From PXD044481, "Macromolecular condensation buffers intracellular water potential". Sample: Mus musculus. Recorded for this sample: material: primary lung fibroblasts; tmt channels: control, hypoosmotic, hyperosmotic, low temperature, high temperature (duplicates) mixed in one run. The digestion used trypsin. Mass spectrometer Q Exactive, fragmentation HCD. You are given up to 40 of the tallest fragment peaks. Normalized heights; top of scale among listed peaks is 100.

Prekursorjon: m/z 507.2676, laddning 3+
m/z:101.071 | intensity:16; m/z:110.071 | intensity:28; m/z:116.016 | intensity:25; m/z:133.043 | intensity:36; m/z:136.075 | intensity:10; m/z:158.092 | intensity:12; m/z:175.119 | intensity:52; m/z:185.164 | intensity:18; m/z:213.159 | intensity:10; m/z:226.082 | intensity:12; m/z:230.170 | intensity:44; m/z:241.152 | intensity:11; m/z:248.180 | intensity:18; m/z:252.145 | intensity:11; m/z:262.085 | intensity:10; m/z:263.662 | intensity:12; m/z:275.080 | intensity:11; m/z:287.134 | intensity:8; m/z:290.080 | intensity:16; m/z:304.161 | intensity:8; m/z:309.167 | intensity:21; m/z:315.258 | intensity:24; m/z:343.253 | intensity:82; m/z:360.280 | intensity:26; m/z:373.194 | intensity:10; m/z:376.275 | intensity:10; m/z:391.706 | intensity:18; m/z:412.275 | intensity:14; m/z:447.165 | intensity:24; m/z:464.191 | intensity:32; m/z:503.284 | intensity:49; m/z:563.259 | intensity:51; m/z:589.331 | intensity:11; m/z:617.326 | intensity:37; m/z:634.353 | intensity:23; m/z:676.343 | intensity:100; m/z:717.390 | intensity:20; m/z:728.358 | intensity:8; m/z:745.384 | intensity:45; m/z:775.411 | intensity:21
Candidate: [TMT6plex]-IC[Carbamidomethyl]NQVLVC[Carbamidomethyl]ER [very high, 99%]
PTMs: a TMT 6/10/11-plex tag on the N-terminus, carbamidomethylation on C2 and carbamidomethylation on C8 | Molecular formula: C60[13C]4H111N18[15N]O19S2 | Calculated monoisotopic mass: 1518.7850 Da | Precursor mass error: -2.6 ppm | Intensity explained: 75% | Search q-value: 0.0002 | Protein match: Succinate--CoA ligase [ADP-forming] subunit beta, mitochondrial (Sucla2, Q9Z2I9) | Location: 151-160
Labelled peaks: 175.119: y1 | 304.161: y2 | 464.191: y3 | 563.259: y4 | 676.343: y5 | 775.411: y6 | 343.253: b1 | 503.284: b2 | 617.326: b3 | 745.384: b4 | 158.092: y1-17 | 287.134: y2-17 | 447.165: y3-17 | 728.358: b4-17 | 315.258: a1 | 589.331: a3 | 717.390: a4 | 185.164: internal-VL-28 | 213.159: internal-VL | 262.085: internal-C[Carbamidomethyl]E-28 | 275.080: internal-C[Carbamidomethyl]N | 290.080: internal-C[Carbamidomethyl]E | 101.071: imm(Q) | 133.043: imm(C(cam)) | 230.170: cleaved tag